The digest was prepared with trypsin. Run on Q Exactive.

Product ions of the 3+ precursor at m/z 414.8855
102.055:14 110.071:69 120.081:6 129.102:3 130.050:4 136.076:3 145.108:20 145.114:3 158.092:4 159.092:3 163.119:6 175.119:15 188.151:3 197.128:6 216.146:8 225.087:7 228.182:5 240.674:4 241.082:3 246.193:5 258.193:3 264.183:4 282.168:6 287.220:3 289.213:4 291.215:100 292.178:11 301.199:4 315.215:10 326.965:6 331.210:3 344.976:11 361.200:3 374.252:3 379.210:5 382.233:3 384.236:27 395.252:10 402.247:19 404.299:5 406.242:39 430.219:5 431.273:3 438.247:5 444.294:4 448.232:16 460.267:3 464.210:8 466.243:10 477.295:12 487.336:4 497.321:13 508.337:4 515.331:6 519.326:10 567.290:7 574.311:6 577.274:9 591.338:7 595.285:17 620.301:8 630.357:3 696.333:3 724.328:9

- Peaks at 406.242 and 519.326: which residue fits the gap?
  For a gap of 113.084, the match is leucine or isoleucine (L/I), with residue mass 113.084.

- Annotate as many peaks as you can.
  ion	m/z
Imm-E	102.055
Imm-F	120.081
intact tag	145.108
a1	264.183
y1	291.215
b1	292.178
b2-H2O	361.200
b2	379.210
y2	406.242
a3	438.247
b3-H2O	448.232
b3	466.243
y3	519.326
a4	567.290
b4-H2O	577.274
b4	595.285
y4-H2O	630.357
a5	696.333
b5	724.328

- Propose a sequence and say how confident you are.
  (itraq4)-FSSEELDK(itraq4)
Est. probability: 99%

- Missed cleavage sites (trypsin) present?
  No.

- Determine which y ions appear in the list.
  y1, y2 and y3.